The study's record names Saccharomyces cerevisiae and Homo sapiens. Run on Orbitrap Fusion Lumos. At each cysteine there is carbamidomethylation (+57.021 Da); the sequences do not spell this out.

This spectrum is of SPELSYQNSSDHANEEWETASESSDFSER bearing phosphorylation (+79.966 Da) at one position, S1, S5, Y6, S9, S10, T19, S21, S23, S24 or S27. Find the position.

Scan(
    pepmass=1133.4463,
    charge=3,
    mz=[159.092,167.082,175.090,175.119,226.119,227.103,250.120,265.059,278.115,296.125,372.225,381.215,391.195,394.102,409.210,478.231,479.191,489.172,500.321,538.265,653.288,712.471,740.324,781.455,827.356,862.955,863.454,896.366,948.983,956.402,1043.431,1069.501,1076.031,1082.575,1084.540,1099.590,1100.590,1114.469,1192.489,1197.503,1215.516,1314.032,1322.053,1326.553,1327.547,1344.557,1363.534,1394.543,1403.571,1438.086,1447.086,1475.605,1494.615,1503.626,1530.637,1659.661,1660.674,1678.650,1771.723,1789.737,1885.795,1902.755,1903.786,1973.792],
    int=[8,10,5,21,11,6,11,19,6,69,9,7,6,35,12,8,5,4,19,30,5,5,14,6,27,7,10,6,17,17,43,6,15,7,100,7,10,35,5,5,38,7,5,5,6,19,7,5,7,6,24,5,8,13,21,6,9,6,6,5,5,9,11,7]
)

Placement on S1 fits b2 at 265.059 and b3 at 394.102; placement on S5 does not. There is a fit between b2 at 265.059 and b3 at 394.102 and S1, and none between b2 at 265.059 and b3 at 394.102 and Y6. On the basis of b2 at 265.059 and b3 at 394.102, the site that fits is S1, not S9. The location is S1: S[Phospho]PELSYQNSSDHANEEWETASESSDFSER.

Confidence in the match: 0.99
Fragment assignments: 159.092 (imm. W), 167.082 (b2-H3PO4), 175.119 (y1), 227.103 (internal-PE), 265.059 (b2), 296.125 (b3-H3PO4), 391.195 (y3), 394.102 (b3), 409.210 (b4-H3PO4), 489.172 (b4-H2O), 538.265 (y4), 653.288 (y5), 740.324 (y6), 827.356 (y7), 956.402 (y8), 1043.431 (y9), 1114.469 (y10), 1197.503 (y11-H2O), 1215.516 (y11), 1326.553 (y12-H2O), 1327.547 (b12-H3PO4), 1344.557 (y12), 1394.543 (y24-NH3^2), 1494.615 (y26-NH3^2), 1530.637 (y13), 1902.755 (y16), 1903.786 (y16 iso1), 1973.792 (y17)